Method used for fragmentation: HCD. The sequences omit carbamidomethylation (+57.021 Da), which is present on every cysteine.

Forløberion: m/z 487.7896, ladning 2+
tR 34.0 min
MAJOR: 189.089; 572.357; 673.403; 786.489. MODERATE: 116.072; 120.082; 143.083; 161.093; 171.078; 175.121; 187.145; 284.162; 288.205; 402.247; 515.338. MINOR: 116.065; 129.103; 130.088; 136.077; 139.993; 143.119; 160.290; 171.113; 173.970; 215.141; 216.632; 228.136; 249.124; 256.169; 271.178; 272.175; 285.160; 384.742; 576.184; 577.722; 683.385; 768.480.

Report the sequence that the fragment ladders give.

The precursor's neutral mass is 973.565 Da, given m/z 487.7896 and charge 2+.

In the y series, reading runs from the C-terminus and begins at water plus a proton (19.018):
y1 175.121: +156.103 = R
y2 288.205: +113.084 = L/I
y3 402.247: +114.042 = N
y4 515.338: +113.091 = L/I
y5 572.357: +57.019 = G
y6 673.403: +101.046 = T
y7 786.489: +113.086 = L/I
Beyond the last y ion, up to the whole peptide (MH+): 188.08 = a gap that fits S + T (order open)

From these steps alone: {188.08}LTGLNLR. L stands for leucine or isoleucine, which have the same mass.

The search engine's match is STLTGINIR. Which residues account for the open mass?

188.08 Da is ST, whose residues add up to 188.080.
Total: 973.556 Da calculated, 973.565 Da from the precursor.

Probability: 99%
Peak labels: int(GI-CO) (143.119); a2+ (161.093); b2-H2O+ (171.078); int(GI) (171.113); y1+ (175.121); int(TL-CO) (187.145); b2+ (189.089); int(TL) (215.141); int(IN) (228.136); y2-NH3+ (271.178); b3-H2O+ (284.162); int(GIN) (285.160); y2+ (288.205); y7-H2O++ (384.742); y3+ (402.247); y4+ (515.338); y5+ (572.357); y6+ (673.403); y7-H2O+ (768.480); y7+ (786.489)